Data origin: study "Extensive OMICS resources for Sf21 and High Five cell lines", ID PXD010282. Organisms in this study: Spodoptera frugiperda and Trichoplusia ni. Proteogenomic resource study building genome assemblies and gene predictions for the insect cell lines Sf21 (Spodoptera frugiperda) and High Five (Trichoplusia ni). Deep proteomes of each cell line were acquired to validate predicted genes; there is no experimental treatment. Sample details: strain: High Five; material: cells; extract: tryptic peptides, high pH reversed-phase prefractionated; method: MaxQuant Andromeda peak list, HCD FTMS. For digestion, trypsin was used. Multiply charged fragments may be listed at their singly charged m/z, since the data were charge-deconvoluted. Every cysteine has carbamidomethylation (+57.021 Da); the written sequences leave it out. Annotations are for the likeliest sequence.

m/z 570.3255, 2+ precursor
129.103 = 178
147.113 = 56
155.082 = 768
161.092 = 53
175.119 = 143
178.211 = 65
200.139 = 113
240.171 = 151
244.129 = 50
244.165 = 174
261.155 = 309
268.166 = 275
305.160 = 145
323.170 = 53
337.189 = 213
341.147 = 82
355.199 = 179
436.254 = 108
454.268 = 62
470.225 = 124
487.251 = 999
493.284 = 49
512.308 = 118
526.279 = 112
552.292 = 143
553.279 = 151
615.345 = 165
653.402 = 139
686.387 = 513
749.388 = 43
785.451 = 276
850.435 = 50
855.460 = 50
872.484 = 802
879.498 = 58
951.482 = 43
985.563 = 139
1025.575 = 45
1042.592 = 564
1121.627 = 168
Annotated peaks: {"129.10": "y1-H2O", "147.11": "y1", "155.08": "b2", "200.14": "internal-AK", "240.17": "a3", "244.13": "y2-NH3", "261.16": "y2", "268.17": "b3", "337.19": "b4-H2O", "341.15": "internal-PEN", "355.20": "b4", "436.25": "b5-H2O", "454.27": "b5", "470.23": "y4-NH3", "487.25": "y4", "493.28": "y9++", "615.35": "y5", "653.40": "b7", "686.39": "y6", "785.45": "y7", "855.46": "y8-NH3", "872.48": "y8", "879.50": "b9", "985.56": "y9", "1025.58": "y10-NH3", "1042.59": "y10"}
Peptide: PGLSVAKPENK
Est. probability: 99%
Other possibilities: none
Formula: C50H86N14O16; Theoretical neutral mass: 1138.6346 Da; Mass error: +1.6 ppm; Matched intensity: 82%; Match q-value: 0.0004; Protein match: Short/branched chain specific acyl-CoA dehydrogenase, mitochondrial (LOC113505313, A0A7E5WSI0); Taxon: Trichoplusia ni; Observed mass: 1138.636 Da; Stretches of unproven order: P8-E9